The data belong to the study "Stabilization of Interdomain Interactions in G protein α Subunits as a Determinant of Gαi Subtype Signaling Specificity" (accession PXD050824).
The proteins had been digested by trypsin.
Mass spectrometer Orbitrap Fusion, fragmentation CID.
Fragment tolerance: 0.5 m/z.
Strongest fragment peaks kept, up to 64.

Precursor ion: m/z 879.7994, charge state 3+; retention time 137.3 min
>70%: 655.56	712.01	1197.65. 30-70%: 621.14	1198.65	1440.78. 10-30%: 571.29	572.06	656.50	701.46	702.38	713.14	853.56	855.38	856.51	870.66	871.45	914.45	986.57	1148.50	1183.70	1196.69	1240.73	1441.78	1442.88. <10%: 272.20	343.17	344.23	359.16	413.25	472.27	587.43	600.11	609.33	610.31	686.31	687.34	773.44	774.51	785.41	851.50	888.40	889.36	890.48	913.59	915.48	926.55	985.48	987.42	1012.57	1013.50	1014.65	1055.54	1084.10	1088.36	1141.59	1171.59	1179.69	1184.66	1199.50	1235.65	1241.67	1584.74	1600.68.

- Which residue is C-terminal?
  R = arginine.

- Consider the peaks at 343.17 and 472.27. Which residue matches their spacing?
  Subtraction gives 129.10, which matches the residue mass of glutamate (E) (129.04).

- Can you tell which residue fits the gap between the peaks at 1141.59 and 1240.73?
  A difference of 99.14 is observed; it matches valine (V), residue mass 99.07.

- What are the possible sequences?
  (+229.16)-AEVTAPDVEVSLPSVEVDVEAPR
Probability: 99%

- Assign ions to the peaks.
  272.20 is y2, 343.17 is y3, 472.27 is y4, 571.29 is y5, 686.31 is y6, 785.41 is y7, 914.45 is y8, 1013.50 is y9, 1197.65 is y11, 701.46 is b5, 913.59 is b7, 1012.57 is b8, 1141.59 is b9, 1240.73 is b10, 621.14 is b10 2+, 1440.78 is b12, 1148.50 is b20 2+, 1183.70 is b21 2+, 1179.69 is y11-H2O, 413.25 is b2-NH3, 655.56 is b11-H2O 2+, 712.01 is b12-H2O 2+, 853.56 is b15-H2O 2+, 702.38 is b5 isotope, 915.48 is y8 isotope, 1198.65 is y11 isotope, 1241.67 is b10 isotope, 1441.78 is b12 isotope

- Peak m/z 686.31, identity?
  That peak, m/z 686.31, is y6: the last 6 residues (DVEAPR), charge 1+.